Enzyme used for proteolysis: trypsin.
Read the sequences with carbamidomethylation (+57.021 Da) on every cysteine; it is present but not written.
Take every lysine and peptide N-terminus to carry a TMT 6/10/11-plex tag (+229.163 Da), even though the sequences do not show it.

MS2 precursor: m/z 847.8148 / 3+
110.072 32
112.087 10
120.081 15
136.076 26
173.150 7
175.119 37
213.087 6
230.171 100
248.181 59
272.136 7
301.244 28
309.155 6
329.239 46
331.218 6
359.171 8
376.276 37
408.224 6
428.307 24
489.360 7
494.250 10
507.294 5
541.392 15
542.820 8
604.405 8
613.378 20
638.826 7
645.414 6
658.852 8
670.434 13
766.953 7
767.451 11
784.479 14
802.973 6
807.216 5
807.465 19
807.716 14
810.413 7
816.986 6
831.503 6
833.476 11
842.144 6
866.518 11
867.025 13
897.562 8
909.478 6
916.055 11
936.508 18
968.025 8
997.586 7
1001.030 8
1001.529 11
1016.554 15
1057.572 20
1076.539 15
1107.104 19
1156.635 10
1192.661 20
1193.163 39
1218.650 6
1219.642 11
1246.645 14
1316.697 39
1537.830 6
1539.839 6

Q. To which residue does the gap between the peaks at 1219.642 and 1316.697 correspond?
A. Observed 97.055, residue mass 97.053, matched to proline (P).

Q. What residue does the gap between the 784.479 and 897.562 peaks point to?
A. The observed gap, 113.083, agrees with the residue mass of leucine or isoleucine (L/I), 113.084.

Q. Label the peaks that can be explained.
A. 230.171: whole tag | 329.239: b1 | 1316.697: y12 | 175.119: y1 | 301.244: a1 | 136.076: immonium Y | 428.307: b2 | 1057.572: y20²⁺ | 613.378: b10²⁺ | 1107.104: y21²⁺ | 936.508: y18²⁺ | 541.392: b3 | 784.479: b6 | 670.434: b4 | 867.025: b15²⁺+i | 1001.529: y19²⁺+i | 916.055: b16²⁺ | 1219.642: y11 | 767.451: b13²⁺ | 866.518: b15²⁺ | 112.087: immonium R-NH3 | 658.852: y12²⁺ | 897.562: b7 | 1001.030: y19²⁺ | 359.171: y3-NH3 | 810.413: y7 | 997.586: b17²⁺ | 272.136: y2-NH3 | 816.986: b14²⁺ | 842.144: parent-NH3³⁺ | 909.478: y8 | 408.224: internal PPNV | 309.155: internal PPN | 507.294: internal PPNVV

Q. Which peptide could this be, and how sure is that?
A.
  VVLEGGLTARPPNVVVYATSNR (99%)

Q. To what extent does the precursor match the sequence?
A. Calculated m/z 847.8165 implies an error of -2.0 ppm.

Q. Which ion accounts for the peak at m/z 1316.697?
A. Peak m/z 1316.697 -> y12: the last 12 residues (PPNVVVYATSNR), charge 1+.

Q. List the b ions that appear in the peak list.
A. b1, b2, b3, b4, b6, b7, b10, b13, b14, b15, b16 and b17.